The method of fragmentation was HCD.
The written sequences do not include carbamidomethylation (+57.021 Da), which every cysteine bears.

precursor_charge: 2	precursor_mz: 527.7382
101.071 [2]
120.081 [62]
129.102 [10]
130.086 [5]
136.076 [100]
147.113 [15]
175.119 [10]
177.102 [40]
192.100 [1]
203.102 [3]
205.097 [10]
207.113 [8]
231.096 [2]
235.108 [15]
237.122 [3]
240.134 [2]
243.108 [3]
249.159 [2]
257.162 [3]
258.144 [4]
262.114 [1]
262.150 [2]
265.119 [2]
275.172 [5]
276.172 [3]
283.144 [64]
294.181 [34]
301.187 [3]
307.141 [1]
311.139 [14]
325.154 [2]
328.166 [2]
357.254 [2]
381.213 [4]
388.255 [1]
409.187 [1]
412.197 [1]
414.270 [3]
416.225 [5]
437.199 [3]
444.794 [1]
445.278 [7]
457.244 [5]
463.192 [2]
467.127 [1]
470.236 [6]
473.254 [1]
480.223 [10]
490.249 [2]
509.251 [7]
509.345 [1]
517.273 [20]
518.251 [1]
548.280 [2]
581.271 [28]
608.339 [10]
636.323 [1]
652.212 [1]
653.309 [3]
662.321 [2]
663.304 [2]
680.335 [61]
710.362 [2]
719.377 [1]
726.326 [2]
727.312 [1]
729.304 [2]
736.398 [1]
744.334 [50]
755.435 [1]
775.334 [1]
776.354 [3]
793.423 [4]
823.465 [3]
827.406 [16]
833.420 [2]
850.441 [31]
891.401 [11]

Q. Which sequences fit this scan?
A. {"YFYTAM(+15.99)SR": 0.99}

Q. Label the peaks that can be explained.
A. {"136.076": "imm Y", "283.144": "a2", "120.081": "imm F", "680.335": "y6-CH4SO", "744.334": "y6", "581.271": "y5", "517.273": "y5-CH4SO", "827.406": "y7-CH4SO", "311.139": "b2", "891.401": "y7", "480.223": "y4", "175.119": "y1", "416.225": "y4-CH4SO", "237.122": "internal YT-CO", "437.199": "y7-H2O++", "262.150": "y2", "463.192": "y4-NH3", "265.119": "internal YT", "726.326": "y6-H2O", "409.187": "y3", "727.312": "y6-NH3"}

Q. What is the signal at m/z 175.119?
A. The signal at m/z 175.119 corresponds to y1, namely the last residue (R), charge 1+.

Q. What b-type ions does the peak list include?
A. b2.

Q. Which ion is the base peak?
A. The annotation at m/z 136.076 is imm Y, which stands for the immonium ion of tyrosine.